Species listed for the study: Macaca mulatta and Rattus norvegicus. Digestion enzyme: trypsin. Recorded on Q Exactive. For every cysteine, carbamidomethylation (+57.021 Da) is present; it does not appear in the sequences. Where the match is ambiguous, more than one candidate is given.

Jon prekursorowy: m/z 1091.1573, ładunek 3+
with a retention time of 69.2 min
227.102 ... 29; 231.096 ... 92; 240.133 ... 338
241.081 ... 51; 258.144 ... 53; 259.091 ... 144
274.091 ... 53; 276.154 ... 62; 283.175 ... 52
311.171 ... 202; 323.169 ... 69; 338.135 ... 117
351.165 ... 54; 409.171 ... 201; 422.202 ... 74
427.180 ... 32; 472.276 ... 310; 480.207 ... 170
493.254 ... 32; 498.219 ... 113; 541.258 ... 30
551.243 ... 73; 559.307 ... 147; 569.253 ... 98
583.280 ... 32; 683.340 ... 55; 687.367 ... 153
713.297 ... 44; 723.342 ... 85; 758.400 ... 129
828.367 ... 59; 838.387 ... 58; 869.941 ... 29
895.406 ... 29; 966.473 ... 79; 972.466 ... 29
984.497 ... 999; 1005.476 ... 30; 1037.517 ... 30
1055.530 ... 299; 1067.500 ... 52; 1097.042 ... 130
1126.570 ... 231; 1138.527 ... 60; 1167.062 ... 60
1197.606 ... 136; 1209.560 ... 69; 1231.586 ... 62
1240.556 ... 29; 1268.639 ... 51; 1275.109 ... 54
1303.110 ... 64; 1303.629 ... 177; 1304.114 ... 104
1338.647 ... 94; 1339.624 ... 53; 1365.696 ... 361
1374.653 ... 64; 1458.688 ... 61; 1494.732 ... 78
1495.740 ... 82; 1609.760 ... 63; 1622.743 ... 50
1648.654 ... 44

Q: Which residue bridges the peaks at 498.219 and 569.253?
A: They sit 71.034 apart, and that matches alanine (A) (residue mass 71.037).

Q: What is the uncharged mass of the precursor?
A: 3270.450 Da, from (m/z − 1.00728) × 3.

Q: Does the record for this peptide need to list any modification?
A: Yes. On the peptide: phosphorylation on S12.

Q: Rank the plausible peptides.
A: EEPAAAGSGAAS(+79.97)PSAAEKDEPAAAAPEAGASPVEK
Match probability: 95%

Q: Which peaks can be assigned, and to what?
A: 227.102 internal EP, 231.096 a_2, 240.133 internal PAA, 241.081 b_2-H2O, 258.144 y_2-H2O, 259.091 b_2, 276.154 y_2, 311.171 internal PAAA, 338.135 b_3-H2O, 409.171 b_4-H2O, 427.180 b_4, 472.276 y_4, 480.207 b_5-H2O, 498.219 b_5, 541.258 a_6, 551.243 b_6-H2O, 559.307 y_5, 569.253 b_6, 687.367 y_7, 713.297 b_8, 758.400 y_8, 966.473 y_10-H2O, 984.497 y_10, 1037.517 y_11-H2O, 1055.530 y_11, 1097.042 y_23^2, 1126.570 y_12, 1167.062 y_25-H3PO4^2, 1197.606 y_13, 1268.639 y_14, 1303.110 y_29-H3PO4^2, 1338.647 y_30-H3PO4^2, 1365.696 y_15, 1494.732 y_16, 1495.740 y_16 isotope, 1609.760 y_17

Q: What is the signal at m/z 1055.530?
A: m/z 1055.530 is due to y_11, that is, the last 11 residues (APEAGASPVEK), charge 1+.

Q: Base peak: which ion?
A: The peak at m/z 984.497 is y_10: the last 10 residues (PEAGASPVEK), charge 1+.